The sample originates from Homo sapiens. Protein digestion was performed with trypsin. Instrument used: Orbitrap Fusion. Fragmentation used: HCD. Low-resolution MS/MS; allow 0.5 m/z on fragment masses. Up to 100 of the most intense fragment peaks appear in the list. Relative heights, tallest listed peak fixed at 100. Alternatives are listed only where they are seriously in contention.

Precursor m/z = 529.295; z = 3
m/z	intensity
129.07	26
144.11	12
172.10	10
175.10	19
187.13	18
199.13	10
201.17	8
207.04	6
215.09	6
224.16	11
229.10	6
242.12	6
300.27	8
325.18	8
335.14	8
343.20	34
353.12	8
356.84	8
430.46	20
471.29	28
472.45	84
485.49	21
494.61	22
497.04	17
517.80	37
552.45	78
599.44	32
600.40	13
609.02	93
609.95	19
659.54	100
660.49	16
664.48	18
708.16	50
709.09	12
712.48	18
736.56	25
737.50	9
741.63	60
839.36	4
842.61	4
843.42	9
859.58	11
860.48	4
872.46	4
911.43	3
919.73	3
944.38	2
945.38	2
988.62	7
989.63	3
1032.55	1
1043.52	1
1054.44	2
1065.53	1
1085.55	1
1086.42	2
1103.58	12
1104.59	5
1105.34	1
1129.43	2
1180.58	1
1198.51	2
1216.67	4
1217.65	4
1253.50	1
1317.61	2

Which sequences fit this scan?
- NGPTLDEFLKKPAR (prob. 0.99)

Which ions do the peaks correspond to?
m/z 175.10: y1+ +R
m/z 343.20: y3+ +PA
m/z 471.29: y4+ +K
m/z 599.44: y5+ +K
m/z 300.27: y5++
m/z 712.48: y6+ +L
m/z 356.84: y6++
m/z 859.58: y7+ +F
m/z 430.46: y7++
m/z 988.62: y8+ +E
m/z 1103.58: y9+ +D
m/z 552.45: y9++
m/z 1216.67: y10+ +L
m/z 609.02: y10++
m/z 1317.61: y11+ +T
m/z 659.54: y11++
m/z 708.16: y12++ +P
m/z 472.45: y12+++
m/z 736.56: y13++ +G
m/z 172.10: b2+ +NG
m/z 242.12: b5++ +PTL
m/z 229.10: y2-NH3+
m/z 325.18: y3-H2O+
m/z 842.61: y7-NH3+
m/z 353.12: b4-NH3+
m/z 144.11: a2+
m/z 494.61: b9++ or y8++
m/z 600.40: y5+ isotope
m/z 860.48: y7+ isotope
m/z 989.63: y8+ isotope
m/z 1104.59: y9+ isotope

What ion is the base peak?
The peak at m/z 659.54 comes from y11++, that is, the last 11 residues (TLDEFLKKPAR), charge 2+.

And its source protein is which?
Protein KHNYN (KHNYN, O15037), residues 583 to 596.